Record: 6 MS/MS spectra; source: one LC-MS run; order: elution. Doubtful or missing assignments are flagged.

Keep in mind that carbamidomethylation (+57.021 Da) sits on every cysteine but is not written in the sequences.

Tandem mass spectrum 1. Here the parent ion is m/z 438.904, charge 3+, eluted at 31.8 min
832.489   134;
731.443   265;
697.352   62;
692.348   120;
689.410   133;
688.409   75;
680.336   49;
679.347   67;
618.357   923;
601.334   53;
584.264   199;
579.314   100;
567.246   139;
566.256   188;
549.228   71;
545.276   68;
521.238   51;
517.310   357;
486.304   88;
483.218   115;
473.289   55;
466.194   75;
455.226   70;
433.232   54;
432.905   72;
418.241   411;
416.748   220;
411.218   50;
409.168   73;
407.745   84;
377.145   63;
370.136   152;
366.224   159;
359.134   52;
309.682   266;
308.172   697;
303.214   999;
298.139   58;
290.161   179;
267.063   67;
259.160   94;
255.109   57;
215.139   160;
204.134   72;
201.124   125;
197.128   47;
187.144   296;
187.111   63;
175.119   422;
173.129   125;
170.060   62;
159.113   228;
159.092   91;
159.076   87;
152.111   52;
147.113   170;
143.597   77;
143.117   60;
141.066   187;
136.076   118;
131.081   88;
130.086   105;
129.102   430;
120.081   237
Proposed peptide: GTND[Dehydrated]LTLTVDKR
Estimated probability: 0.65
Could also be: GT[Dehydrated]NDLTLTVDKR [0.20]
Precursor neutral mass: 1313.690 Da
Peaks accounted for (first sequence):
mz,ion
131.081,a(2)+
141.066,b(2)-H2O+
143.597,y(2)-NH3++
152.111,y(2)++
159.076,b(2)+
173.129,internal TV-CO
175.119,y(1)+
187.144,internal LT-CO
197.128,internal LT-H2O
201.124,internal TV
215.139,internal LT
255.109,b(3)-H2O+
259.160,y(4)++
303.214,y(2)+
309.682,y(5)++
366.224,y(6)++
370.136,b(4)+
407.745,y(7)-H2O++
416.748,y(7)++
418.241,y(3)+
432.905,precursor-H2O+++
433.232,precursor-NH3+++
455.226,a(5)+
466.194,b(5)-NH3+
473.289,y(8)++
483.218,b(5)+
517.310,y(4)+
566.256,b(6)-H2O+
567.246,b(6)-NH3+
584.264,b(6)+
601.334,y(5)-NH3+
618.357,y(5)+
679.347,b(7)-H2O+
697.352,b(7)+
731.443,y(6)+
832.489,y(7)+

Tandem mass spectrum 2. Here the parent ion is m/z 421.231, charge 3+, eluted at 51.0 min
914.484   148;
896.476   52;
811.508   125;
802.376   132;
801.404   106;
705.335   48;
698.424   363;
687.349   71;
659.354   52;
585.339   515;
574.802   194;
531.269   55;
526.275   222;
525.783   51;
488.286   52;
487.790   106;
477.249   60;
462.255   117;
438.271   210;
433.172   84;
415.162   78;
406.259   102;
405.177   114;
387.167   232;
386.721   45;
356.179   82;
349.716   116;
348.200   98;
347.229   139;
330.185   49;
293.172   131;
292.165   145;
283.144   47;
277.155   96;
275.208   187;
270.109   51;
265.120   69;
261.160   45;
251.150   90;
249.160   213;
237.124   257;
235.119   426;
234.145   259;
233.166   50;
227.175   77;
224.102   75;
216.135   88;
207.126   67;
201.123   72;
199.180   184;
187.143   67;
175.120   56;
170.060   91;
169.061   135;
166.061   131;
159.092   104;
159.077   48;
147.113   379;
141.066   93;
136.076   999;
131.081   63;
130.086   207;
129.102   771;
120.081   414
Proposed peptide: LPHLEN[Ammonia-loss]LDLSK
Estimated probability: 0.70
Precursor neutral mass: 1260.671 Da
Peaks accounted for:
mz,ion
129.102,y(1)-H2O+
130.086,y(1)-NH3+
147.113,y(1)+
216.135,y(2)-H2O+
234.145,y(2)+
347.229,y(3)+
348.200,b(3)+
462.255,y(4)+
477.249,internal PHLE
526.275,y(9)++
574.802,y(10)++
659.354,a(6)+
687.349,b(6)+
801.404,y(7)+
896.476,y(8)-H2O+
914.484,y(8)+

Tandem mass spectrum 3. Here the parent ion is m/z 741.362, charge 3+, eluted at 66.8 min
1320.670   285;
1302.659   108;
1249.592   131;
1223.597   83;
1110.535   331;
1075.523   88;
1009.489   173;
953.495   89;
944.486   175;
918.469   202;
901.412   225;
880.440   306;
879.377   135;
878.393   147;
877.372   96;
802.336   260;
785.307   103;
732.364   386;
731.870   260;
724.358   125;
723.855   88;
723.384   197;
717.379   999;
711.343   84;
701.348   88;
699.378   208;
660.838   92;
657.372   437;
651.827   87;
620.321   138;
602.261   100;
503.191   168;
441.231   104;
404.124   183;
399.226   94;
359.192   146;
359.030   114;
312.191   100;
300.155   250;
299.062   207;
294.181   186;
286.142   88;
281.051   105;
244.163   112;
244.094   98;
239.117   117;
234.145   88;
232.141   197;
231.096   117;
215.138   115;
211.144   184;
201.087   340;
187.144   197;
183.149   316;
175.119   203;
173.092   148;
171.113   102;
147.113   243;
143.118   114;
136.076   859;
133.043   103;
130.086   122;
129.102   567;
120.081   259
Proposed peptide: AEVVCNEVPLTEYPSEGLSK with an M+1 precursor
Estimated probability: 0.99
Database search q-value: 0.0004
From protein: LRRCT domain-containing protein (LOC127367924, A0A8C4H426)
Location: 33-52
Precursor neutral mass: 2221.064 Da (M+1 peak)
Peaks accounted for:
mz,ion
129.102,y(1)-H2O+
130.086,y(1)-NH3+
133.043,C(cam) immonium
136.076,Y immonium
143.118,internal GL-CO
147.113,y(1)+
171.113,internal GL
173.092,a(2)+
183.149,internal PL-CO
187.144,internal LT-CO
201.087,b(2)+
211.144,internal PL
215.138,internal LT
231.096,internal TE
234.145,y(2)+
244.094,internal NE
294.181,internal PLT-H2O
300.155,b(3)+
312.191,internal PLT
359.192,y(7)++
399.226,b(4)+
404.124,internal CNE
441.231,internal PLTE
503.191,internal VCNE
620.321,y(6)+
651.827,y(12)-H2O++
660.838,y(12)++
699.378,y(7)-H2O+
701.348,internal PLTEYP
717.379,y(7)+
785.307,b(7)-NH3+
802.336,b(7)+
880.440,y(8)+
901.412,b(8)+
1009.489,y(9)+
1075.523,y(19)++
1110.535,y(10)+
1302.659,y(12)-H2O+
1320.670,y(12)+

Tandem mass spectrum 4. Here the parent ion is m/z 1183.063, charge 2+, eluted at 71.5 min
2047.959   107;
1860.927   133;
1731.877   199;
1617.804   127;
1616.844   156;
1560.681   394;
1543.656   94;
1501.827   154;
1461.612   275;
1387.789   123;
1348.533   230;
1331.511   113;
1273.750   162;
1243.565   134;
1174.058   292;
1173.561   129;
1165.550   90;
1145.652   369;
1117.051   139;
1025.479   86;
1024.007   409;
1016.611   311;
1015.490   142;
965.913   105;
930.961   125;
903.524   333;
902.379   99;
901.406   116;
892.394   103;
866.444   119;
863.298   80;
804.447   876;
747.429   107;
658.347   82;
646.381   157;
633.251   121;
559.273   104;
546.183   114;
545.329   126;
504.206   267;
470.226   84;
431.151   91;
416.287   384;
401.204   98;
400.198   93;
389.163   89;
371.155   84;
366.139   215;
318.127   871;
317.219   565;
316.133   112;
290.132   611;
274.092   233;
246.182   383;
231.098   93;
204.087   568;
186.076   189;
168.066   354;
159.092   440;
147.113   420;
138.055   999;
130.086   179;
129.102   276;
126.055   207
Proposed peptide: MWWEDDNNKELVGTTEVAVK with an M+1 precursor
Estimated probability: 0.99
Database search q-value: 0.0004
From protein: Ig-like domain-containing protein (A0A8C4IS96)
Location: 388-407
Precursor neutral mass: 2364.111 Da (M+1 peak)
Peaks accounted for:
mz,ion
129.102,y(1)-H2O+
130.086,y(1)-NH3+
147.113,y(1)+
159.092,W immonium
231.098,internal TE
246.182,y(2)+
290.132,a(2)+
317.219,y(3)+
318.127,b(2)+
401.204,internal TEVA
416.287,y(4)+
504.206,b(3)+
545.329,y(5)+
546.183,internal WEDD
633.251,b(4)+
646.381,y(6)+
747.429,y(7)+
804.447,y(8)+
863.298,b(6)+
866.444,y(16)++
901.406,b(15)-H2O++
903.524,y(9)+
930.961,y(17)++
965.913,b(16)-H2O++
1015.490,y(18)-NH3++
1016.611,y(10)+
1024.007,y(18)++
1117.051,y(19)++
1145.652,y(11)+
1173.561,precursor-H2O++
1174.058,precursor-NH3++
1273.750,y(12)+
1331.511,b(10)-NH3+
1348.533,b(10)+
1387.789,y(13)+
1461.612,b(11)+
1501.827,y(14)+
1543.656,b(12)-NH3+
1560.681,b(12)+
1616.844,y(15)+
1731.877,y(16)+
1860.927,y(17)+

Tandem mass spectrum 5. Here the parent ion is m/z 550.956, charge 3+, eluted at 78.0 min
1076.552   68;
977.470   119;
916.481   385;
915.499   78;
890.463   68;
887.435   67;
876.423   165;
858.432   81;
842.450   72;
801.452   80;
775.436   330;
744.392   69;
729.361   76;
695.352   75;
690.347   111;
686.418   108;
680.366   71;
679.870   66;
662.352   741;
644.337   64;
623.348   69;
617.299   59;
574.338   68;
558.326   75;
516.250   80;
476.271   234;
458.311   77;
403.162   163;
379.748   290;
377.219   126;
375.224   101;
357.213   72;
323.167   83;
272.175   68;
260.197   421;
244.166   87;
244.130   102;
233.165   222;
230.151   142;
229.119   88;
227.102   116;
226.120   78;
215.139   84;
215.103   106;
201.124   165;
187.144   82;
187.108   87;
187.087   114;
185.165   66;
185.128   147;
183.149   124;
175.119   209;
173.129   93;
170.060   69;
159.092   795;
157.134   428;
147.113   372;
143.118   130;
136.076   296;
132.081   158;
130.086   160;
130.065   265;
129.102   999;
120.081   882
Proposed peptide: TKFPESWLWTDIK
Estimated probability: 0.75
Precursor neutral mass: 1649.846 Da
Peaks accounted for:
mz,ion
120.081,F immonium
129.102,y(1)-H2O+
130.086,y(1)-NH3+
147.113,y(1)+
159.092,W immonium
201.124,internal DI-CO
227.102,internal PE
229.119,internal DI
230.151,b(2)+
260.197,y(2)+
323.167,y(5)-NH3++
357.213,y(3)-H2O+
375.224,y(3)+
377.219,b(3)+
403.162,internal ESW
476.271,y(4)+
516.250,internal ESWL
644.337,y(5)-H2O+
662.352,y(5)+
690.347,b(6)+
775.436,y(6)+
876.423,b(7)+

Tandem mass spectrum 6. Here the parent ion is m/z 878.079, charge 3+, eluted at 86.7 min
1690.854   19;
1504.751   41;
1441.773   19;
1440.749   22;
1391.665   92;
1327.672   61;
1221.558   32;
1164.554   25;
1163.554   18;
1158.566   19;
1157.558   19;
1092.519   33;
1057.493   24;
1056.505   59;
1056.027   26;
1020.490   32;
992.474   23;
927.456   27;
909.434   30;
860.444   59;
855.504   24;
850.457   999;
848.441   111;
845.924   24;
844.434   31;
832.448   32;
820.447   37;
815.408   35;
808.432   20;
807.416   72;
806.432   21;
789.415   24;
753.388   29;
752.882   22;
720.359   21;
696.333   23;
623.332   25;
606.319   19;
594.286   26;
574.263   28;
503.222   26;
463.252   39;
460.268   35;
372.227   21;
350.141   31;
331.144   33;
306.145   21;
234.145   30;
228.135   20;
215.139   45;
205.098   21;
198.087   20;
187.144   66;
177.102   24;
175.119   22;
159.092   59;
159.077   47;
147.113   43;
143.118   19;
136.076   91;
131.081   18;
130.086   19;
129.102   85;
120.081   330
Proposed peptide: TGFGSAAGEYWLGLETM[Oxidation]HLMTQSK with an M+1 precursor
Estimated probability: 0.90
Could also be: TGFGSAAGEYWLGLETMHLM[Oxidation]TQSK with an M+1 precursor [0.05]
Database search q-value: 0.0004
Precursor neutral mass: 2631.215 Da (M+1 peak)
Peaks accounted for (first sequence):
mz,ion
120.081,F immonium
129.102,y(1)-H2O+
130.086,y(1)-NH3+
131.081,a(2)+
136.076,Y immonium
147.113,y(1)+
159.077,b(2)+
159.092,W immonium
234.145,y(2)+
306.145,b(3)+
463.252,y(4)+
503.222,b(6)-H2O+
574.263,b(7)-H2O+
594.286,y(5)+
696.333,y(12)++
752.882,y(13)++
753.388,y(13)++ iso1
844.434,y(7)+
845.924,y(14)++
927.456,y(15)++
1020.490,y(17)++
1092.519,y(9)+
1157.558,y(10)-CH4SO+
1158.566,y(10)-CH4SO+ iso1
1163.554,y(21)++
1221.558,y(10)+
1327.672,y(12)-CH4SO+
1391.665,y(12)+
1440.749,y(13)-CH4SO+
1504.751,y(13)+
1690.854,y(14)+

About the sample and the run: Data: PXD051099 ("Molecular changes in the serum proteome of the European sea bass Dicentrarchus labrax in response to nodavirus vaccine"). Origin (species): Dicentrarchus labrax. Serum proteins run briefly into SDS-PAGE, excised as a single band, trypsin digested; peptides separated by reverse-phase nanoLC (Vanquish Neo) and analysed label-free on an Orbitrap Exploris 480. Conditions of this sample: material: blood serum. Proteins were proteolysed with trypsin. The spectra were recorded on Orbitrap Exploris 480.